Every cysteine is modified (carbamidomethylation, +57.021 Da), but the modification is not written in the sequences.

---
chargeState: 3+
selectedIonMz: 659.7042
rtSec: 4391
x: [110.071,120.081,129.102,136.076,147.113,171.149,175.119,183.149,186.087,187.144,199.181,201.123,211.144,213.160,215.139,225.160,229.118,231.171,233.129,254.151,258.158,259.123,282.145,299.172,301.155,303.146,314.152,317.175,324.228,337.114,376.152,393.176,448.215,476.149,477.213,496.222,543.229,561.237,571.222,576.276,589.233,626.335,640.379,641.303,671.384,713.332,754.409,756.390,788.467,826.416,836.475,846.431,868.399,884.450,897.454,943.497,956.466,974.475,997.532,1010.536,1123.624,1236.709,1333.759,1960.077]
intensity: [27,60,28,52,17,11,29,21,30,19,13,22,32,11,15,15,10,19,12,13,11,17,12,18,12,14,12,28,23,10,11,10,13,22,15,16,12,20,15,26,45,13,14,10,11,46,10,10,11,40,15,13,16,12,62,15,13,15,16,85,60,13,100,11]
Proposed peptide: QGIMTLPLILALHQSGER
Posterior probability: 99%
Could also be: none
PTMs: none
Formula: C87H149N25O25S
Matched intensity: 49%
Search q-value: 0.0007
Order not shown by the fragments: Q1-G2, M4-L6, S15-E17
Fragment annotation: imm H at 110.07; y1 at 175.12; int(LP-CO) at 183.15; b2 at 186.09; int(TL-CO) at 187.14; int(LP) at 211.14; int(TL) at 215.14; b3-NH3 at 282.15; b3 at 299.17; int(LPL) at 324.23; y4 at 448.22; y5 at 576.28; b6-H2O at 626.34; y6 at 713.33; y7 at 826.42; b8-H2O at 836.48; y8 at 897.45; y9 at 1010.54; y10 at 1123.62; y11 at 1236.71; y12 at 1333.76

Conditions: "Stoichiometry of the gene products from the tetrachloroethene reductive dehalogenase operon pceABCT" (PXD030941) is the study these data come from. Proteins were cut into peptides with trypsin. Source instrument: Orbitrap Exploris 480.